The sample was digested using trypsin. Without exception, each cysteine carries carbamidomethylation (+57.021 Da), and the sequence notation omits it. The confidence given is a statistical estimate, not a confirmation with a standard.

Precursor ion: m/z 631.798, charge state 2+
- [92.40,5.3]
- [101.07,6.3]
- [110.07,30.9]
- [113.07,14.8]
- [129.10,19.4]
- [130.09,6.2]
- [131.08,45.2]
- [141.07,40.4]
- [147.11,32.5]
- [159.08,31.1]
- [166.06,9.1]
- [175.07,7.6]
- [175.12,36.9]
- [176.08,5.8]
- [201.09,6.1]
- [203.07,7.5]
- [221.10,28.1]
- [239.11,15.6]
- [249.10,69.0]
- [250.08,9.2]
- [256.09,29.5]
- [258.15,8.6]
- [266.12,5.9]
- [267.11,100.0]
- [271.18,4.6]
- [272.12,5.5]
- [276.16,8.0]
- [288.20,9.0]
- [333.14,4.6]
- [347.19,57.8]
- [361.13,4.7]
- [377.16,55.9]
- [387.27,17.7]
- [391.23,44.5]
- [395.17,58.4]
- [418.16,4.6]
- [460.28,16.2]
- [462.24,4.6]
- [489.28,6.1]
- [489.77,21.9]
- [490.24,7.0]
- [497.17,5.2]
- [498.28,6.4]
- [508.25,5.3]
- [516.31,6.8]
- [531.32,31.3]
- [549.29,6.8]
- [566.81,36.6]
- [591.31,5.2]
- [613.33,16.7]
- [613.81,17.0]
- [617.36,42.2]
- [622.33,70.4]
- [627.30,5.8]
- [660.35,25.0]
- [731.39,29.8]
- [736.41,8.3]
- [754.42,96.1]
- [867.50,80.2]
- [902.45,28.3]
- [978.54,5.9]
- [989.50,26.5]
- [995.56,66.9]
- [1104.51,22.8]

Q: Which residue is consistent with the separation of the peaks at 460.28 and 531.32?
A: The residue matching the gap of 71.04 is alanine (A), residue mass 71.04.

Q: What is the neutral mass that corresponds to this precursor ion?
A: That works out to 1261.581 Da: (m/z − 1.00728) × 2.

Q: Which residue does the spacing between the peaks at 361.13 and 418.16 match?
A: Gap 57.03: glycine (G), residue mass 57.02.

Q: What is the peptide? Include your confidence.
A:
1. GTDSGNAEAIAEK	99%

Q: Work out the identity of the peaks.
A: y1-H2O at 129.10 | y1-NH3 at 130.09 | a2 at 131.08 | b2-H2O at 141.07 | y1 at 147.11 | b2 at 159.08 | b3-H2O at 256.09 | y2-H2O at 258.15 | int AEA at 272.12 | y2 at 276.16 | a4 at 333.14 | y3 at 347.19 | b4 at 361.13 | b5 at 418.16 | y4 at 460.28 | y5 at 531.32 | y6 at 660.35 | y7 at 731.39 | y9 at 902.45 | y10 at 989.50 | y11 at 1104.51

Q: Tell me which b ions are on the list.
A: b2, b4 and b5.